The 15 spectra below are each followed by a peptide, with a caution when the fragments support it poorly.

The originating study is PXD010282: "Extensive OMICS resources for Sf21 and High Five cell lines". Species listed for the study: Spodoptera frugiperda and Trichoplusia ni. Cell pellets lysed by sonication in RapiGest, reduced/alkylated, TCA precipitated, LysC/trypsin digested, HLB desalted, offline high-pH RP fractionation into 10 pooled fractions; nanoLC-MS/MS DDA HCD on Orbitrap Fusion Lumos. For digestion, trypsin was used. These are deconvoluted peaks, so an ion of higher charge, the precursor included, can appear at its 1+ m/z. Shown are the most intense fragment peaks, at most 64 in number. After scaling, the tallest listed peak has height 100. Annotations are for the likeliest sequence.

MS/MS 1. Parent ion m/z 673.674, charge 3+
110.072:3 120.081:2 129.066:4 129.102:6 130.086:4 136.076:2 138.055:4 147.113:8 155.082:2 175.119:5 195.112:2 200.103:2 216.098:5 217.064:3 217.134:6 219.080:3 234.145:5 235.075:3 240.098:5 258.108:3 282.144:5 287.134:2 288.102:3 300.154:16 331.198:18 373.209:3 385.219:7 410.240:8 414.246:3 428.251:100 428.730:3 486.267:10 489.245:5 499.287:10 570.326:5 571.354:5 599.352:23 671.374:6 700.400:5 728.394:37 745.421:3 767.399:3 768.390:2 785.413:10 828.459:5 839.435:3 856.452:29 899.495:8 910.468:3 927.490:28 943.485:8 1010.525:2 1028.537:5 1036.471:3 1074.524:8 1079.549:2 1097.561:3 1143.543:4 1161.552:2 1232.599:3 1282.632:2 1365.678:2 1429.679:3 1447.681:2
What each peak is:
147.113: y1
234.145: y2
331.198: y3
428.251: y4
499.287: y5
570.326: y6
671.374: y7
785.413: y8
943.485: y10
385.219: b3
486.267: b4
599.352: b5
728.394: b6
856.452: b7
428.730: b7^2
927.490: b8
1074.524: b9
1161.552: b10
1232.599: b11
1447.681: b13
129.102: y1-18
130.086: y1-17
410.240: y4-18
767.399: y8-18
768.390: y8-17
1097.561: y12-64
910.468: b8-17
1010.525: b9-64
1143.543: b10-18
1282.632: b12-64
1429.679: b13-18
571.354: a5
700.400: a6
828.459: a7
899.495: a8
195.112: PP internal
200.103: QA internal
216.098: NT internal
217.064: M[Oxidation]S-18 internal
219.080: AM[Oxidation] internal
235.075: M[Oxidation]S internal
240.098: EQ-18 internal
258.108: EQ internal
282.144: PPS internal
287.134: ANT internal
Match: RLDTLEQAM[Oxidation]SANTAAPPSK selected as M+2 (prob. 99%)
PTMs: oxidation on M9
Formula: C83H141N25O31S
Calculated monoisotopic mass: 2015.9946 Da
Bonds covered: 16 of 18
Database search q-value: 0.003
Order not shown by the fragments: R1-D3

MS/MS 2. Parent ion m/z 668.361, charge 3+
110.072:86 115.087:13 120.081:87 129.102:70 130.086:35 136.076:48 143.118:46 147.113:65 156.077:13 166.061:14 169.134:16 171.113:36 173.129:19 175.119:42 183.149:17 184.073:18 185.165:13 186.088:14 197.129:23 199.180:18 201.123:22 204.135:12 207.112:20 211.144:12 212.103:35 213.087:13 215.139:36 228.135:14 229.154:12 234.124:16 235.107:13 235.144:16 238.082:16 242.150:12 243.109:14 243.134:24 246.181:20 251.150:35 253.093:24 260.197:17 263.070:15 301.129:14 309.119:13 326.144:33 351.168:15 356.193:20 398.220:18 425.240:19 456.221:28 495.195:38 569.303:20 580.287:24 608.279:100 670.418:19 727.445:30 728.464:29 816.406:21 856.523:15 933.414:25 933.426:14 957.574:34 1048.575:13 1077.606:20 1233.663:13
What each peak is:
147.113: y1
260.197: y2
728.464: y6
856.523: y7
957.574: y8
253.093: b2
184.073: b3^2
495.195: b4
608.279: b5
933.414: b8
129.102: y1-18
130.086: y1-17
580.287: a5
326.144: PNN internal
356.193: NQL internal
110.072: immonium H
Match: HN[Deamidated]NQLPNNLTQLQNLIK (prob. 95%)
PTMs: deamidation on N2
Formula: C86H143N27O28
Calculated monoisotopic mass: 2002.0596 Da
Bonds covered: 10 of 16
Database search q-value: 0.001
Order not shown by the fragments: H1-N2, P6-N8, L12-L15

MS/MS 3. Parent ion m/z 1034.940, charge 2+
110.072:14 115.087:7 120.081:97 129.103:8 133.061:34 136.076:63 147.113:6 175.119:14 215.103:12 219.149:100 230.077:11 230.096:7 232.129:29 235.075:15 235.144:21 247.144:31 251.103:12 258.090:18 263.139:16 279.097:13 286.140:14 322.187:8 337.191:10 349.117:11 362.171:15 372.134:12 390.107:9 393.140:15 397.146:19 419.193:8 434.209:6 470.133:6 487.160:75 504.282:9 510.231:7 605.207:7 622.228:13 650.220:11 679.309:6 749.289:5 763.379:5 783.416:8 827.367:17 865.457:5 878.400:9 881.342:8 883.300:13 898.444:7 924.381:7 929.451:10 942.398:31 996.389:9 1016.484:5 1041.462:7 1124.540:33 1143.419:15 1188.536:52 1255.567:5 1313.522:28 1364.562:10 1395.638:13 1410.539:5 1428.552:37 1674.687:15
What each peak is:
133.061: y1
232.129: y2
881.342: y7
247.144: b2
362.171: b3
419.193: b4
679.309: b6
929.451: b8
1016.484: b9
1188.536: b11
1674.687: b15
215.103: y2-17
865.457: b8-64
1124.540: b11-64
219.149: a2
230.077: ND internal
230.096: PC[Carbamidomethyl]-28 internal
235.144: YV-28 internal
251.103: DY-28 internal
258.090: PC[Carbamidomethyl] internal
263.139: YV internal
279.097: DY internal
286.140: DGL internal
372.134: PC[Carbamidomethyl]N internal
390.107: C[Carbamidomethyl]ND internal
393.140: NDY internal
397.146: HSGD internal
487.160: DPC[Carbamidomethyl]N internal
650.220: PC[Carbamidomethyl]NDY internal
749.289: PC[Carbamidomethyl]NDYV internal
110.072: immonium H
120.081: immonium F
136.076: immonium Y
Match: FVDGLM[Oxidation]IHSGDPC[Carbamidomethyl]NDYVN (prob. 99%)
PTMs: oxidation on M6 and carbamidomethylation on C13
Formula: C88H129N23O31S2
Calculated monoisotopic mass: 2067.8666 Da
Bonds covered: 10 of 17
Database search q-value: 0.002
Cleavage: one end was not made by the enzyme
Order not shown by the fragments: F1-V2, L5-M6, I7-H8, G10-D11, P12-D15

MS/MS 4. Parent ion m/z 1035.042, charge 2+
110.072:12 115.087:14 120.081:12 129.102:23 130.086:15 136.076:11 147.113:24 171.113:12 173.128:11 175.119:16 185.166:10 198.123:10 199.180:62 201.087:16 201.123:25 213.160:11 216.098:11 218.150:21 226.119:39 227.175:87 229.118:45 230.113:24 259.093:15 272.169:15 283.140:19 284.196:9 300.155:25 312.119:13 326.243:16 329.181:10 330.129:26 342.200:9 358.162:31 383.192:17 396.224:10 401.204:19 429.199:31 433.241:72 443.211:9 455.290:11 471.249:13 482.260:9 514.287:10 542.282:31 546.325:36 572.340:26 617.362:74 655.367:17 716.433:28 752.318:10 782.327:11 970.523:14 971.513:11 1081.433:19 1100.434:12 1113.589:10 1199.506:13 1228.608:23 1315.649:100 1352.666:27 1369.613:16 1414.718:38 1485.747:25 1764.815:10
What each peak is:
147.113: y1
218.150: y2
433.241: y4
546.325: y5
617.362: y6
716.433: y7
1113.589: y11
1228.608: y12
1315.649: y13
1414.718: y14
1485.747: y15
227.175: b2
326.243: b3
455.290: b4
655.367: b6
129.102: y1-18
130.086: y1-17
201.123: y2-17
329.181: y3-17
199.180: a2
171.113: AV internal
185.166: IV-28 internal
201.087: EA internal
213.160: IV internal
216.098: SQ internal
229.118: VE internal
259.093: EE internal
284.196: VAL internal
300.155: EAV internal
312.119: EEA-18 internal
330.129: EEA internal
342.200: IVE internal
358.162: VEE internal
429.199: VEEA internal
Match: LIVEEAVSDD[Dehydrated]NSVVALSQAK (prob. 70%); else LIVEEAVSD[Dehydrated]DNSVVALSQAK (prob. 10%); else LIVEEAVSDDNS[Dehydrated]VVALSQAK (prob. 5%)
Localization is not certain.

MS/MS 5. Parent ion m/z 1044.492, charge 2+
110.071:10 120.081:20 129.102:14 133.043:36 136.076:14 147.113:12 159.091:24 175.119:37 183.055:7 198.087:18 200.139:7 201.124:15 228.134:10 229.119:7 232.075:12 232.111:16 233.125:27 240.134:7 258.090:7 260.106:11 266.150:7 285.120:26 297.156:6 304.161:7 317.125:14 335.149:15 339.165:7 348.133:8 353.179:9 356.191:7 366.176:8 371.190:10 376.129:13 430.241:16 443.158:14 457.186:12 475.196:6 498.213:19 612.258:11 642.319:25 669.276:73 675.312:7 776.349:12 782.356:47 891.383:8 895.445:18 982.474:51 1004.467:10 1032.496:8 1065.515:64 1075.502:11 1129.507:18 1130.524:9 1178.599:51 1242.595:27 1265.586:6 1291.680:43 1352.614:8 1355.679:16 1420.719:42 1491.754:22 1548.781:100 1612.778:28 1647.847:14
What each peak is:
175.119: y1
335.149: y2
498.213: y3
612.258: y4
669.276: y5
782.356: y6
895.445: y7
982.474: y8
1129.507: y9
1242.595: y10
1355.679: y11
1612.778: y14
376.129: b4
475.196: b5
1065.515: y9-64
1178.599: y10-64
1291.680: y11-64
1420.719: y12-64
1491.754: y13-64
1548.781: y14-64
1647.847: y15-64
198.087: b3-18
457.186: b5-18
348.133: a4
228.134: VGA internal
317.125: C[Carbamidomethyl]VG internal
371.190: GAEL internal
133.043: immonium C(cam)
136.076: immonium Y
Match: GSAC[Carbamidomethyl]VGAELIM[Oxidation]SLLGNYC[Carbamidomethyl]R selected as M+1 (prob. 99%)
PTMs: carbamidomethylation on C4, oxidation on M11 and carbamidomethylation on C18
Formula: C86H143N25O29S3
Calculated monoisotopic mass: 2085.9646 Da
Bonds covered: 13 of 18
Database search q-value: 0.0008
Species: Spodoptera frugiperda
Order not shown by the fragments: G1-C4, G6-E8

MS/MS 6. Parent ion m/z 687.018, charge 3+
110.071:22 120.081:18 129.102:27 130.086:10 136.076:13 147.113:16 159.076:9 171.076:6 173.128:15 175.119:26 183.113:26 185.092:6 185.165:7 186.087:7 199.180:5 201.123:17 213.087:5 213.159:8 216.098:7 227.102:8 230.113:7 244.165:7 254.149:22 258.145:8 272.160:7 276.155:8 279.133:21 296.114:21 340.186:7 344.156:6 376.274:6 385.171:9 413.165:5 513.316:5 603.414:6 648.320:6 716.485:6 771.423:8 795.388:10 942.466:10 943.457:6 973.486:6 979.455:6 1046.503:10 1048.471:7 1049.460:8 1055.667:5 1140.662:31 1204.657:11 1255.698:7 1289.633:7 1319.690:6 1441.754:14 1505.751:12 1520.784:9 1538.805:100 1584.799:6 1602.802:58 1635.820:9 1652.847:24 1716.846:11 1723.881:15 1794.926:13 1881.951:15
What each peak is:
175.119: y1
513.316: y4
1204.657: y9
1319.690: y10
1505.751: y12
1602.802: y13
1716.846: y14
973.486: y17^2
201.123: b2
272.160: b3
1140.662: y9-64
1441.754: y12-64
1538.805: y13-64
1584.799: y13-18
1652.847: y14-64
1723.881: y15-64
1794.926: y16-64
1881.951: y17-64
183.113: b2-18
254.149: b3-18
173.128: a2
244.165: a3
230.113: SAA internal
344.156: SAAN internal
Match: ISAANPGEDW[Trp->Kynurenin]M[Oxidation]VVRPLQR (prob. 85%)
PTMs: oxidation to kynurenine on W10 and oxidation on M11
Formula: C88H143N27O28S
Calculated monoisotopic mass: 2058.0317 Da
Bonds covered: 10 of 17
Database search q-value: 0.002
Order not shown by the fragments: G7-E8, W10-R14, P15-Q17

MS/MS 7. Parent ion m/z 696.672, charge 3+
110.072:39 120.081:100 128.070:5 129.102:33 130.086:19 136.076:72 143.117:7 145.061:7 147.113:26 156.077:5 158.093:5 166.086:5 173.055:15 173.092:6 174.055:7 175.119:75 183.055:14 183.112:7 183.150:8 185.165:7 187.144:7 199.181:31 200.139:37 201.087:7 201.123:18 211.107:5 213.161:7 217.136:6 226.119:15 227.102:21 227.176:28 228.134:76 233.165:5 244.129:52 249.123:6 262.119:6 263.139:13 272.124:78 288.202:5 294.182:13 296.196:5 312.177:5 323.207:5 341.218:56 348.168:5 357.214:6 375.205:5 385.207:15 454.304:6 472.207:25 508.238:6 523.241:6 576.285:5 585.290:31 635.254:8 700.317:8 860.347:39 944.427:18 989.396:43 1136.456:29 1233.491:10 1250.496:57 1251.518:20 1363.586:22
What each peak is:
175.119: y1
312.177: y2
472.207: y3
585.290: y4
700.317: y5
860.347: y6
989.396: y7
1136.456: y8
1250.496: y9
1363.586: y10
173.055: b2
272.124: b3
385.207: b4
158.093: y1-17
145.061: a2
244.129: a3
357.214: a4
185.165: VI-28 internal
199.181: IL-28 internal
200.139: LN-28 internal
213.161: VI internal
227.176: IL internal
228.134: LN internal
262.119: NF internal
341.218: ILN internal
454.304: ILNL internal
110.072: immonium H
120.081: immonium F
Match: N[Deamidated]GVILNLLNFEC[Carbamidomethyl]DIC[Carbamidomethyl]HR (prob. 95%)
PTMs: deamidation on N1, carbamidomethylation on C12 and carbamidomethylation on C15
Formula: C89H142N26O28S2
Calculated monoisotopic mass: 2086.9928 Da
Bonds covered: 13 of 16
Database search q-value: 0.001
Order not shown by the fragments: N1-G2, L5-L7

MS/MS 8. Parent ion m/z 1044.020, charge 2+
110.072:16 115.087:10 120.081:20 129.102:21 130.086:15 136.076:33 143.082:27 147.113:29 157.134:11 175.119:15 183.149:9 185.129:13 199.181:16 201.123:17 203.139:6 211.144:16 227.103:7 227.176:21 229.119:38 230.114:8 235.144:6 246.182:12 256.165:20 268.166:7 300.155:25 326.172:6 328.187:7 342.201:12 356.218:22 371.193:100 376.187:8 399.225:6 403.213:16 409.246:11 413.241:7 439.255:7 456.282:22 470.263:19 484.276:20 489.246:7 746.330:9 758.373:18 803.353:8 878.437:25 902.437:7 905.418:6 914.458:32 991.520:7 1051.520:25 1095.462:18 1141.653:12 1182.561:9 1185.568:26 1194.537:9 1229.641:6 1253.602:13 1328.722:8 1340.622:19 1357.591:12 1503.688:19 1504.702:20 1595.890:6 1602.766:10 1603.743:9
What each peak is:
147.113: y1
246.182: y2
409.246: y3
758.373: y6
914.458: y8
1051.520: y9
1182.561: y10
1253.602: y11
1340.622: y12
1503.688: y13
1602.766: y14
143.082: b2
256.165: b3
371.193: b4
484.276: b5
129.102: y1-18
130.086: y1-17
115.087: a2
456.282: a5
157.134: AI-28 internal
185.129: AI internal
201.123: ID-28 internal
229.119: ID internal
300.155: AID internal
328.187: DIV internal
342.201: IDI internal
413.241: AIDI internal
110.072: immonium H
136.076: immonium Y
1504.702: y13 iso1
Match: AAIDIVYSAMHGVGYEYVK selected as M+1 (prob. 99%)
PTMs: none
Formula: C96H144N22O28S
Calculated monoisotopic mass: 2085.0241 Da
Bonds covered: 14 of 18
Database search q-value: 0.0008
Order not shown by the fragments: G12-V13, G14-E16

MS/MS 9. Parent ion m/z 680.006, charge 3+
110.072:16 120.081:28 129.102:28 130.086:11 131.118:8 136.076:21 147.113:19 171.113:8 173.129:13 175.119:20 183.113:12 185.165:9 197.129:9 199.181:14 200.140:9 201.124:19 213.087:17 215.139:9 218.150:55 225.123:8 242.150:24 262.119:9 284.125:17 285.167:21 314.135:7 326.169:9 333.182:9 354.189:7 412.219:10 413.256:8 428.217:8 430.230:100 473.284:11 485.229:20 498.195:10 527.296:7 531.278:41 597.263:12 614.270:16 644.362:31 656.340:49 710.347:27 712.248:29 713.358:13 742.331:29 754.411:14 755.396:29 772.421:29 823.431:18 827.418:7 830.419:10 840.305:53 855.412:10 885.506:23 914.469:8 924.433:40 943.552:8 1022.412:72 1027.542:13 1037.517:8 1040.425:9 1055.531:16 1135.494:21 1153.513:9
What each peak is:
147.113: y1
218.150: y2
430.230: y4
531.278: y5
644.362: y6
772.421: y7
885.506: y8
285.167: b2
712.248: b5
840.305: b6
1040.425: b8
1153.513: b9
129.102: y1-18
130.086: y1-17
200.140: y2-18
201.124: y2-17
412.219: y4-18
754.411: y7-18
755.396: y7-17
354.189: b3-98
485.229: b4-98
614.270: b5-98
742.331: b6-98
855.412: b7-98
1022.412: b8-18
1055.531: b9-98
1135.494: b9-18
197.129: IT-18 internal
213.087: PD internal
215.139: IT internal
242.150: QL internal
284.125: PDA internal
314.135: TPD internal
Match: RQS[Phospho]MEQLSLIQITPDAK (prob. 98%)
PTMs: phosphorylation on S3
Formula: C83H145N24O31PS
Calculated monoisotopic mass: 2036.9966 Da
Bonds covered: 11 of 16
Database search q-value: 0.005
Order not shown by the fragments: R1-Q2, S3-E5, L7-S8, P14-D15

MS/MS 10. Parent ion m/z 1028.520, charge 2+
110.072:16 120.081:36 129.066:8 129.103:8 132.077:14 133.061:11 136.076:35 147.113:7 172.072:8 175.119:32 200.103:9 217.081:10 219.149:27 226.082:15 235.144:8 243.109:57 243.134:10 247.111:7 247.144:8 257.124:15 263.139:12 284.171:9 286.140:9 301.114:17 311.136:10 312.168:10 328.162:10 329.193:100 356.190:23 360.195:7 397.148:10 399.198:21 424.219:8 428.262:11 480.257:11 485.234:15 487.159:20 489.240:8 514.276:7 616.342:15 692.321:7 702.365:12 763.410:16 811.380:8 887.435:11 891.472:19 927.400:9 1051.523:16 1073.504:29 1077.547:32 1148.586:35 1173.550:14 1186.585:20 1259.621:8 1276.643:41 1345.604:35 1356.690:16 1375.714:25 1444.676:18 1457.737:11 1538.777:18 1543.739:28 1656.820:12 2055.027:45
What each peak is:
147.113: y1
284.171: y2
702.365: y6
887.435: y8
1073.504: y10
1186.585: y11
1356.690: y13
1457.737: y14
243.109: b2
356.190: b3
485.234: b4
129.103: y1-18
480.257: y4-18
226.082: b2-17
110.072: immonium H
120.081: immonium F
Match: NQIELTGIIGEGQFGDVHK selected as M+1 (prob. 90%)
PTMs: none
Formula: C90H143N25O30
Calculated monoisotopic mass: 2054.0433 Da
Bonds covered: 11 of 18
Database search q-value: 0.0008
Order not shown by the fragments: N1-Q2, G7-I8, G10-E11, G12-Q13, F14-V17

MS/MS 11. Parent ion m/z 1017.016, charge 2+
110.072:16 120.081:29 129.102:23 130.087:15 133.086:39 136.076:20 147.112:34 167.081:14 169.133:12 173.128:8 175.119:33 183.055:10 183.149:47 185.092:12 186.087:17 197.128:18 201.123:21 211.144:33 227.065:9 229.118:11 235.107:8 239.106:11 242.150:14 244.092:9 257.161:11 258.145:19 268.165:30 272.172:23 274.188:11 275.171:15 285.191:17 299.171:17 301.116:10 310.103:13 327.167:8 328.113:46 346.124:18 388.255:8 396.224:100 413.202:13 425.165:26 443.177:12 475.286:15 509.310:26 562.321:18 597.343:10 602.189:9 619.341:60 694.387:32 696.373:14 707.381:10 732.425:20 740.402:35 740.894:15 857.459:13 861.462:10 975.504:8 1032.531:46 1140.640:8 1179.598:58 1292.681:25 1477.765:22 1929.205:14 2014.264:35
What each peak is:
147.112: y1
275.171: y2
388.255: y3
475.286: y4
562.321: y5
619.341: y6
732.425: y7
861.462: y8
975.504: y9
1032.531: y10
1179.598: y11
1292.681: y12
1477.765: y14
346.124: b3
443.177: b4
129.102: y1-18
130.087: y1-17
257.161: y2-18
258.145: y2-17
227.065: b2-18
328.113: b3-18
425.165: b4-18
268.165: PLG internal
299.171: LGQ internal
301.116: GNE internal
396.224: PLGQ internal
509.310: PLGQI internal
120.081: immonium F
Match: [Formyl]-DTTPLGQIFGNEIGSSLQK (prob. 90%)
PTMs: formylation on the N-terminus
Formula: C88H141N23O32
Calculated monoisotopic mass: 2032.0113 Da
Bonds covered: 15 of 18
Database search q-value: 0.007
Order not shown by the fragments: D1-T3, G6-Q7

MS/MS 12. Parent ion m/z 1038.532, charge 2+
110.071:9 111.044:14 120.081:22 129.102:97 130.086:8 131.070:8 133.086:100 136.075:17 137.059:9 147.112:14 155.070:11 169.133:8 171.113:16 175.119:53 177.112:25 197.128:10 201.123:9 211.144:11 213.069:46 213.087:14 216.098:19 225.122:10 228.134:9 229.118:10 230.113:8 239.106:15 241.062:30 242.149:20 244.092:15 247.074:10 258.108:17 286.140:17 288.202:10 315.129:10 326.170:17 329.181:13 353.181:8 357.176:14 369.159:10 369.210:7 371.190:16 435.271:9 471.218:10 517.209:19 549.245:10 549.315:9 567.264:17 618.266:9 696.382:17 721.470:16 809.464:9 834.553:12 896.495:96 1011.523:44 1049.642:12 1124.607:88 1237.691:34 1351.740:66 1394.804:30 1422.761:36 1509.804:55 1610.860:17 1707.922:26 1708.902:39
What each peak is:
175.119: y1
288.202: y2
435.271: y3
549.315: y4
696.382: y5
809.464: y6
896.495: y7
1011.523: y8
1124.607: y9
1237.691: y10
1351.740: y11
1422.761: y12
1509.804: y13
1610.860: y14
1707.922: y15
241.062: b2
369.159: b3
567.264: b5
549.245: b5-18
213.069: a2
201.123: SL internal
228.134: NI internal
229.118: LD internal
286.140: PTS internal
357.176: PTSA internal
471.218: PTSAN internal
120.081: immonium F
Match: C[Pyro-carbamidomethyl]PKPTSANILDSLFNFIR (prob. 75%)

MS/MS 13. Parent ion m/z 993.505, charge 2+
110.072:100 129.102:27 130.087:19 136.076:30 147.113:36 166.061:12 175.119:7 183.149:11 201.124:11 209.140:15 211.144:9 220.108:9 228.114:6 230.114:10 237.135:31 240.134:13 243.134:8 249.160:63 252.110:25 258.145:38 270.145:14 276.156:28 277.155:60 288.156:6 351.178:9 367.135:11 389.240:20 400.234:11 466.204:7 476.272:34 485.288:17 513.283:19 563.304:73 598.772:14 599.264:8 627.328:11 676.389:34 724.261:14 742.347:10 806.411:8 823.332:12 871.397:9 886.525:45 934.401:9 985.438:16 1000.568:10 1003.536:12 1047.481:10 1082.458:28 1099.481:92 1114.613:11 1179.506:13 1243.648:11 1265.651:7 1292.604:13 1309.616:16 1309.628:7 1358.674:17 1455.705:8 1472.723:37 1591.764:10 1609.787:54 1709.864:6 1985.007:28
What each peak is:
147.113: y1
276.156: y2
389.240: y3
476.272: y4
563.304: y5
676.389: y6
886.525: y8
1000.568: y9
1114.613: y10
1243.648: y11
1358.674: y12
1472.723: y13
1609.787: y14
277.155: b2
513.283: b4
627.328: b5
742.347: b6
871.397: b7
985.438: b8
1099.481: b9
598.772: b10^2
1309.616: b11
1709.864: b15
129.102: y1-18
130.087: y1-17
258.145: y2-18
1455.705: y13-17
1591.764: y14-18
1082.458: b9-17
1179.506: b10-17
1292.604: b11-17
249.160: a2
485.288: a4
1985.007: precursor
183.149: PL-28 internal
201.124: LS internal
209.140: VH-28 internal
211.144: PL internal
237.135: VH internal
243.134: LE internal
252.110: HN internal
270.145: LSS-18 internal
288.156: LSS internal
351.178: VHN internal
367.135: HND internal
466.204: VHND internal
110.072: immonium H
136.076: immonium Y
Match: YIVHNDENNPLLSSLEK selected as M+1 (prob. 99%)
PTMs: none
Formula: C87H137N23O30
Calculated monoisotopic mass: 1983.9902 Da
Bonds covered: 15 of 16
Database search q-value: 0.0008
Species: Spodoptera frugiperda
Order not shown by the fragments: Y1-I2

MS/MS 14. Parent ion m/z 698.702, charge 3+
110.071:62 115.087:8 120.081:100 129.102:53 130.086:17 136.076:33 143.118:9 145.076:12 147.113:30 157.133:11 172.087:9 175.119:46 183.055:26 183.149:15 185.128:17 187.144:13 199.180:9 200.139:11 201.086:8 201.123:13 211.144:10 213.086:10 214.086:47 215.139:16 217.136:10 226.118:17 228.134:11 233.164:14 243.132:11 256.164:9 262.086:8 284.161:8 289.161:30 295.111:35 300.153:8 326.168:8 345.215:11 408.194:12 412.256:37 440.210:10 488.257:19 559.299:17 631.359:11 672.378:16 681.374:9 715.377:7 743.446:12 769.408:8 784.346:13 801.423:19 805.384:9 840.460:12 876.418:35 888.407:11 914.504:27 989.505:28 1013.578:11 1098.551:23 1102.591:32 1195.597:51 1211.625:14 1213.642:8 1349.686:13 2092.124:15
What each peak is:
147.113: y1
412.256: y4
888.407: y7
1098.551: y9
1195.597: y10
488.257: b4
715.377: b6
129.102: y1-18
130.086: y1-17
200.139: y2-18
201.123: y2-17
326.168: PDL internal
784.346: PPLEW[Dioxidation]E internal
120.081: immonium F
Match: FKPDLNLAPPLEW[Dioxidation]EPPAK (prob. 25%); else FKPDLNLAPPIEW[Dioxidation]EPPAK (prob. 15%)
These differ only by I and L, which have the same mass.

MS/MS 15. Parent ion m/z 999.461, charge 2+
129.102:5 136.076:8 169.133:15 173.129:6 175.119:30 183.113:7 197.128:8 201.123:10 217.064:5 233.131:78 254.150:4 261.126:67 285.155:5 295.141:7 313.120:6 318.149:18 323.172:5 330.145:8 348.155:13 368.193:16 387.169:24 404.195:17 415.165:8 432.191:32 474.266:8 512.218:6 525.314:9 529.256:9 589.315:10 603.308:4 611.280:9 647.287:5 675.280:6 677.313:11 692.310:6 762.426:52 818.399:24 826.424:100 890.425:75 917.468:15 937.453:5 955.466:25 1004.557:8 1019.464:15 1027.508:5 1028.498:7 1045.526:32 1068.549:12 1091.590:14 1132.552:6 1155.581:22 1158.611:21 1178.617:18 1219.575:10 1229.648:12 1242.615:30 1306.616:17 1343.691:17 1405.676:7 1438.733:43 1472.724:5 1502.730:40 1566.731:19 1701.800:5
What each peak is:
175.119: y1
890.425: y8
1019.464: y9
1132.552: y10
1219.575: y11
1306.616: y12
1566.731: y14
261.126: b2
318.149: b3
432.191: b4
692.310: b6
197.128: b2-64
254.150: b3-64
368.193: b4-64
415.165: b4-17
512.218: b5-17
675.280: b6-17
233.131: a2
404.195: a4
285.155: LGN internal
330.145: PYS-18 internal
348.155: PYS internal
677.313: PYSSLE internal
136.076: immonium Y
Match: M[Oxidation]LGNPYSSLEPGM[Dioxidation]GPLMR (prob. 55%); else M[Oxidation]LGNPYSSLEPGMGPLM[Dioxidation]R (prob. 30%)
Localization is not certain.